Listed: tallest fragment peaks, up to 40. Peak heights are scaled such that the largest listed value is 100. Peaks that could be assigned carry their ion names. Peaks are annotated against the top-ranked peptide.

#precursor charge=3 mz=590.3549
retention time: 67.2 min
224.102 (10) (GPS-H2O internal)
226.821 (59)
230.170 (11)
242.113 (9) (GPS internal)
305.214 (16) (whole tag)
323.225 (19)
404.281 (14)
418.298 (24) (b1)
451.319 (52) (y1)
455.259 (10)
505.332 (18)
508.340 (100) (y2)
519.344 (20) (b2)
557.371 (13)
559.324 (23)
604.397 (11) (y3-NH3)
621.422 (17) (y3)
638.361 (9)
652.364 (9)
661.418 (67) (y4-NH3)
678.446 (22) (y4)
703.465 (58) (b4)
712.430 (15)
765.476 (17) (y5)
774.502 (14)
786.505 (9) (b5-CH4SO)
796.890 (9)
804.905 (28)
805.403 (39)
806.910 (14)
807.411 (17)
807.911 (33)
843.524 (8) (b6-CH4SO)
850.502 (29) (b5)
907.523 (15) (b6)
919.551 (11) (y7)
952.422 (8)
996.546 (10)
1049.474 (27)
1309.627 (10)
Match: [+304.2071]-ITAIM[+15.9949]GPSGIGK[+304.2071], probability 0.99
Chemical formula: C66[13C]14H139N15[15N]4O22S | Backbone bonds with an ion: 10 of 11 | Neutral mass: 1768.043 Da | Stretches of unproven order: A3-I4

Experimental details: Digest: trypsin. The experiment used Orbitrap Fusion Lumos as its mass spectrometer.